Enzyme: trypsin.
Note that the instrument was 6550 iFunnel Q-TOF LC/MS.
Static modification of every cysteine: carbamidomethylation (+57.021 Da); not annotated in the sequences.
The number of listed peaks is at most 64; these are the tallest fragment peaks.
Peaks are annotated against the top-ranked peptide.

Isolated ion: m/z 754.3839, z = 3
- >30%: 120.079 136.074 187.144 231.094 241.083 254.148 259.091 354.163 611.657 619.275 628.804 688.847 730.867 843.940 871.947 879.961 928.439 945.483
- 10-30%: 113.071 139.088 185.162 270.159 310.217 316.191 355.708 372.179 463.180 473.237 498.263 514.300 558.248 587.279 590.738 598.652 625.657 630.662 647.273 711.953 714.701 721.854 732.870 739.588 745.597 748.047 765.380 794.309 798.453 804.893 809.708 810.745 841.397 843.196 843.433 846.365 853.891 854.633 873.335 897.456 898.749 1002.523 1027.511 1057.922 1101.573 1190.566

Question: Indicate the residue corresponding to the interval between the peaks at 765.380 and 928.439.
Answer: A difference of 163.059 is observed; it matches tyrosine (Y), residue mass 163.063.

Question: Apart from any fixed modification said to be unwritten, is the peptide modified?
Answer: No.

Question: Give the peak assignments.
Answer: {"765.380": "y6+", "928.439": "y7+", "1027.511": "y8+", "1190.566": "y9+", "688.847": "y11++", "843.433": "y14++", "871.947": "y15++", "945.483": "y16++", "630.662": "y16+++", "259.091": "b2+", "372.179": "b3+", "587.279": "y9-NH3++", "241.083": "b2-H2O+", "354.163": "b3-H2O+", "558.248": "b5-H2O+", "231.094": "a2+", "254.148": "int. GPV", "120.079": "imm F", "136.074": "imm Y"}

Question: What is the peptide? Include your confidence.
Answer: EEIFGPVLSVYVYPDDKYK (0.99)